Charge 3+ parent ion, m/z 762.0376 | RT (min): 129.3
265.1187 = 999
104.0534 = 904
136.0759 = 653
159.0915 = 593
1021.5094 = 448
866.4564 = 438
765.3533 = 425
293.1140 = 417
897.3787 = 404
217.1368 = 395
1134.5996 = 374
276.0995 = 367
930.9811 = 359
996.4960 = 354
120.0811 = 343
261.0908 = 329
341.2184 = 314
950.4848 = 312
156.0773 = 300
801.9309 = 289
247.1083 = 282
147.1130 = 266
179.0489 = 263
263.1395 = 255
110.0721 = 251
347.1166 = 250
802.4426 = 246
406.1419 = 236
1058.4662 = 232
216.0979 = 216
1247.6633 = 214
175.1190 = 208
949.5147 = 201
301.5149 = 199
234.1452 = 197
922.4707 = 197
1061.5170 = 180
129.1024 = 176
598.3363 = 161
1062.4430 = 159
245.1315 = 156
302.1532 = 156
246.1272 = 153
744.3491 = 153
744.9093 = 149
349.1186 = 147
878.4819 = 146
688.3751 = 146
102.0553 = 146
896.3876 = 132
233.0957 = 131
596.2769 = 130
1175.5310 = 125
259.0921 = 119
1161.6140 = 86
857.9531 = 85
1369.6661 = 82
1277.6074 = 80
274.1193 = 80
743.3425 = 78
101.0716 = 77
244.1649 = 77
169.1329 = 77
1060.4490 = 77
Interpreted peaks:
- 147.1130: y1 +K
- 234.1452: y2 +S
- 765.3533: y7
- 950.4848: y8 +K[Carbamidomethyl]
- 1021.5094: y9 +A
- 1134.5996: y10 +L
- 1247.6633: y11 +L
- 688.3751: y12++ +Q
- 744.9093: y13++ +L
- 801.9309: y14++ +N
- 866.4564: y15++ +E
- 930.9811: y16++ +E
- 996.4960: y17++ +M
- 293.1140: b2 +EY
- 129.1024: y1-H2O
- 857.9531: y15-NH3++
- 922.4707: y16-NH3++
- 406.1419: b3-H2O
- 102.0553: a1
- 265.1187: a2
- 233.0957: int(ME-CO)
- 259.0921: int(EE)
- 261.0908: int(ME)
- 101.0716: immonium Q
- 104.0534: immonium M
- 136.0759: immonium Y
Call: EYMEENLQLLAK[Carbamidomethyl]GC[Carbamidomethyl]SNLSK
Certainty: 0.75

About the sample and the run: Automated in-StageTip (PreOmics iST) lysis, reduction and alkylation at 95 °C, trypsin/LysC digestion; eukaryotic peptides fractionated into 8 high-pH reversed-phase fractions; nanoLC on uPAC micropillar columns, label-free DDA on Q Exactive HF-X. Experimental condition: organism: Gallus gallus; fraction: high-pH fraction 7. Protease: trypsin. The fragmentation method was HCD.